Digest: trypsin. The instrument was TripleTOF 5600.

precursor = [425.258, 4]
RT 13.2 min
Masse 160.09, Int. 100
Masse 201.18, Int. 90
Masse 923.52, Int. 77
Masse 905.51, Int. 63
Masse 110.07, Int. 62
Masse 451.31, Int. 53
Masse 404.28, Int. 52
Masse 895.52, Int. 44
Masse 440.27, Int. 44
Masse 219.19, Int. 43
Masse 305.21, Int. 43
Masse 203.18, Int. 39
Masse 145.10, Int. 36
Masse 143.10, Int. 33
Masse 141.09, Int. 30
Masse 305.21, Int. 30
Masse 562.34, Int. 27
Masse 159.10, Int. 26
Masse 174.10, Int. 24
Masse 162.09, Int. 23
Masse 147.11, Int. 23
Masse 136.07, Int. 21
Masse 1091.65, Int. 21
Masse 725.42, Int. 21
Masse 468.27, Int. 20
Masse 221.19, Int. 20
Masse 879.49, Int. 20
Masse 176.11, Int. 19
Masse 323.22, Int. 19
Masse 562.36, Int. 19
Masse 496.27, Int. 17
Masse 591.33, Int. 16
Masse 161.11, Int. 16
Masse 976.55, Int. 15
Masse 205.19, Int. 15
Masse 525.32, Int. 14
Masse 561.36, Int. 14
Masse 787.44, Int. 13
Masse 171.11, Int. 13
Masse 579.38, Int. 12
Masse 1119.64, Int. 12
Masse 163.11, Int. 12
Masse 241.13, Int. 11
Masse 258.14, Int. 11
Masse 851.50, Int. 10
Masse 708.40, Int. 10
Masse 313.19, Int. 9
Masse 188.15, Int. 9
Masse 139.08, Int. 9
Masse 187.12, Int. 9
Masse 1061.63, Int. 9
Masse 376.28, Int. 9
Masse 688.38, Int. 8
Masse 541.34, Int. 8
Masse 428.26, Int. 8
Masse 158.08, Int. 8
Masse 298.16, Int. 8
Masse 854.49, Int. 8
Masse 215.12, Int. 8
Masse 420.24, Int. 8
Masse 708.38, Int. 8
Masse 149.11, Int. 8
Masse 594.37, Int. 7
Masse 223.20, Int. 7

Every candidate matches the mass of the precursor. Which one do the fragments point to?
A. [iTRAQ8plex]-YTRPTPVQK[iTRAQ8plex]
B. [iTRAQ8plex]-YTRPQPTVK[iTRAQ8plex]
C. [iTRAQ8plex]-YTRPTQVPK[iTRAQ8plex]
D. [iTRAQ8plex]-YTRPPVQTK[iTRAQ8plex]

Pick A, [iTRAQ8plex]-YTRPTPVQK[iTRAQ8plex]. b and y ions with a match: 6 for A, 3 for B, 4 for C and 3 for D.

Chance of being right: 0.99
Peak annotations: 136.07 (imm(Y)) | 440.27 (a1) | 451.31 (y1) | 468.27 (b1) | 561.36 (y2-H2O) | 579.38 (y2) | 708.40 (b3-NH3) | 725.42 (b3) | 895.52 (a5) | 905.51 (b5-H2O) | 923.52 (b5) | 1091.65 (a7) | 1119.64 (b7)